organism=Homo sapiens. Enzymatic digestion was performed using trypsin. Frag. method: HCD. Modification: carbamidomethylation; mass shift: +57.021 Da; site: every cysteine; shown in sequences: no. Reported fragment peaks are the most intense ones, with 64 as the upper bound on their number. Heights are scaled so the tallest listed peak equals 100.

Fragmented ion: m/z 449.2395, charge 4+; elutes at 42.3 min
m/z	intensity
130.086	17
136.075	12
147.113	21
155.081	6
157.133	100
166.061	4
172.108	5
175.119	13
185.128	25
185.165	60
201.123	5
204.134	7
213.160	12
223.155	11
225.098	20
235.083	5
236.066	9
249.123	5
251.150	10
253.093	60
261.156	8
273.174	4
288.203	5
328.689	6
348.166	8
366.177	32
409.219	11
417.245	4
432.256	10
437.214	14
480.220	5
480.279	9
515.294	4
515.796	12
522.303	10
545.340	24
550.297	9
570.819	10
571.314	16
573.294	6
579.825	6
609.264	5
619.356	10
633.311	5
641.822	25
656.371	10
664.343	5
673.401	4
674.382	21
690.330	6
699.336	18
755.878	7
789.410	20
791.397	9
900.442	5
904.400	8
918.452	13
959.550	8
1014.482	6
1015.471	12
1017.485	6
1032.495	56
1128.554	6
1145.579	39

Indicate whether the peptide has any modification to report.
Yes, the peptide carries deamidation on Q11.

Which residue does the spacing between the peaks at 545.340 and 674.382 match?
With a residue mass of 129.043, glutamine (Q) with deamidation matches the gap of 129.042.

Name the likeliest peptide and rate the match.
VLAIDHLNEDQ(deam)LREK (near certain)

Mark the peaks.
mz,ion
157.13,int LA-28
185.17,a2
253.09,int DH
1032.50,y8
1145.58,y9
366.18,int IDH
185.13,int LA
641.82,y10(2+)
545.34,y4
147.11,y1
674.38,y5
225.10,int DH-28
789.41,y6
699.34,y11(2+)
130.09,y1-17
437.21,int AIDH
918.45,y7
213.16,b2
1015.47,y8-17
223.16,int HL-28
432.26,y3
656.37,y5-18
251.15,int HL
791.40,y13(2+)
755.88,y12(2+)
1128.55,y9-17
690.33,y11-18(2+)
328.69,y5-18(2+)
1014.48,y8-18
573.29,y9(2+)
633.31,y10-17(2+)
900.44,y7-18
480.22,int DHLN
273.17,y4(2+)